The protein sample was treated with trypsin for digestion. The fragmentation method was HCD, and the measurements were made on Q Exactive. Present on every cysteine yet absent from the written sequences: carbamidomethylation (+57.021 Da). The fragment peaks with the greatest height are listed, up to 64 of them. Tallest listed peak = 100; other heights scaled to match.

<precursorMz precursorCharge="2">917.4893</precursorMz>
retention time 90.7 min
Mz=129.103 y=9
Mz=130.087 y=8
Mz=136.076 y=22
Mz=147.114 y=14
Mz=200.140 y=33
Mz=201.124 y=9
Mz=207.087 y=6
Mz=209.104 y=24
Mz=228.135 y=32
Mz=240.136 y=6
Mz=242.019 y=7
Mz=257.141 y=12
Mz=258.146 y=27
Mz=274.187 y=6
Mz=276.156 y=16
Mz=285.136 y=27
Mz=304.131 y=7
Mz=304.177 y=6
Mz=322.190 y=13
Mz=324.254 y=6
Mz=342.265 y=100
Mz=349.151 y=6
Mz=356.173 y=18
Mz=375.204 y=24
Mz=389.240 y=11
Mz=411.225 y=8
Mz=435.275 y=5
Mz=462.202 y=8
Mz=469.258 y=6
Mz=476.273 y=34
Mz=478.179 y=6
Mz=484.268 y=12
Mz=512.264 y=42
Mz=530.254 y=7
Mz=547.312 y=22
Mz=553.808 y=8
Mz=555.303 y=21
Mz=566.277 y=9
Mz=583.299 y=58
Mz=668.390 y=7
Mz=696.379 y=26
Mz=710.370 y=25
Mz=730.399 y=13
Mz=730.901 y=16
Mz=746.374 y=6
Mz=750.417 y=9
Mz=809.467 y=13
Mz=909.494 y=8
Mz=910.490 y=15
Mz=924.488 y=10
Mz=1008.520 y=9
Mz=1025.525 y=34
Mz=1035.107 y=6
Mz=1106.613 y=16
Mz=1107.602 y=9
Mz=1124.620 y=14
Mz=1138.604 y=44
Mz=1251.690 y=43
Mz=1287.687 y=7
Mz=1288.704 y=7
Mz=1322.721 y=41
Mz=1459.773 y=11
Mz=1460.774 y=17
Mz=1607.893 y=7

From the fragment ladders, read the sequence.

Precursor record: m/z 917.4893 | charge 2+ | neutral mass 1832.964 Da.

For the y series, read from the C-terminus and start from water plus a proton (19.018):
y1 147.114: +128.096 = K
y2 276.156: +129.042 = E
y3 389.240: +113.084 = L/I
y4 476.273: +87.033 = S
y5 547.312: +71.039 = A
y6 710.370: +163.058 = Y
y8 910.490: +200.120 = possibly L/I + S, or T + V
y10 1138.604: +228.114 = possibly D + L/I, or E + V
y11 1251.690: +113.086 = L/I
y12 1322.721: +71.031 = A
y13 1459.773: +137.052 = H
The last y ion falls 374.20 short of MH+, which corresponds to a stretch that the mass alone does not identify

b series, read from the N-terminus, starting from a proton (1.007):
b2 228.135: +227.128 = possibly A + R, or L/I + N, or Q + V
b3 375.204: +147.069 = F
b4 512.264: +137.060 = H
b5 583.299: +71.035 = A
b6 696.379: +113.080 = L/I
b7 809.467: +113.088 = L/I
b8 924.488: +115.021 = D
b9 1025.525: +101.037 = T

Joining the ladders at b 1025.525 and y 710.370: 99.08 = V

Partial sequence: [227.128]FHALLDTVYASLEK. Any L could be I.

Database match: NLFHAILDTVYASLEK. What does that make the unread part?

227.128 = NL (calculated 227.127)
The peptide's calculated mass is 1832.967 Da.

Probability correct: 0.99
Identified fragments: 129.10 = y(1)-H2O | 130.09 = y(1)-NH3 | 136.08 = Imm-Y | 147.11 = y(1) | 200.14 = a(2) | 201.12 = int(TV) | 209.10 = int(HA) | 228.14 = b(2) | 257.14 = int(FH-CO) | 258.15 = y(2)-H2O | 276.16 = y(2) | 285.14 = int(FH) | 322.19 = int(HAI) | 356.17 = int(FHA) | 375.20 = b(3) | 389.24 = y(3) | 435.28 = int(HAIL) | 469.26 = int(LFHA) | 476.27 = y(4) | 484.27 = a(4) | 512.26 = b(4) | 547.31 = y(5) | 553.81 = b(10)-H2O++ | 555.30 = a(5) | 566.28 = b(5)-NH3 | 583.30 = b(5) | 668.39 = a(6) | 696.38 = b(6) | 710.37 = y(6) | 730.40 = y(13)++ | 730.90 = y(13)++ iso1 | 809.47 = b(7) | 910.49 = y(8) | 924.49 = b(8) | 1008.52 = b(9)-NH3 | 1025.53 = b(9) | 1106.61 = b(10)-H2O | 1107.60 = b(10)-NH3 | 1124.62 = b(10) | 1138.60 = y(10) | 1251.69 = y(11) | 1287.69 = b(11) | 1322.72 = y(12) | 1459.77 = y(13) | 1460.77 = y(13) iso1